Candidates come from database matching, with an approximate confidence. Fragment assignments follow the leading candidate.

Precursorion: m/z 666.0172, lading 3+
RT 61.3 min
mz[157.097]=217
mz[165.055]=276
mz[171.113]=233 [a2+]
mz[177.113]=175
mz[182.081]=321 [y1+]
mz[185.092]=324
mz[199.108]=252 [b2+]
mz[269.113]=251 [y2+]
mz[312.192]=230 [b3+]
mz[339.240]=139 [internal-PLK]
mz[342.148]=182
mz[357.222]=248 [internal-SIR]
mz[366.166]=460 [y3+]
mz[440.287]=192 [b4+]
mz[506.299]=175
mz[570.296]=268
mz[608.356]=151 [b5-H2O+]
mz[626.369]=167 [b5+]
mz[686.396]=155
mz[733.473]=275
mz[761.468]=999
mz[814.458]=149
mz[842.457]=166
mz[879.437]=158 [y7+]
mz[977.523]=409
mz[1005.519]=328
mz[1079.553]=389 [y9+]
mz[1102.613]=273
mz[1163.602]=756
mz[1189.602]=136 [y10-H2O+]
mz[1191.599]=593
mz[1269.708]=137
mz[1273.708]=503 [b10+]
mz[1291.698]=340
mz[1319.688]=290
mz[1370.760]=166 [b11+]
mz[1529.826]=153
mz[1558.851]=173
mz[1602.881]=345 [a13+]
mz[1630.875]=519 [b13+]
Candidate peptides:
  TPLKWYQSIRPPYPSY [99%]
Modified residues: none; Calculated monoisotopic mass: 1995.0254 Da; Explained intensity: 42%; Cleavages seen: 11 of 15; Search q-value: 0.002; From protein: Amelogenin, X isoform (AMELX, Q99217); Taxon: Homo sapiens; Measured neutral mass: 1995.030 Da

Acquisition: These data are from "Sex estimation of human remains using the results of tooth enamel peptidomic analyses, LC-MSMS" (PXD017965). The sample originates from Homo sapiens. Enamel etched with 1.5 M HCl (three 4-min or one 10-min incubation), dried, desalted on SDB-XC StageTips; nanoLC on 50 cm C18 column, Q Exactive Plus, data-dependent HCD MS/MS. Recorded for this sample: material: tooth enamel (archaeological remains). The peptides went into the measurement without being digested by a protease.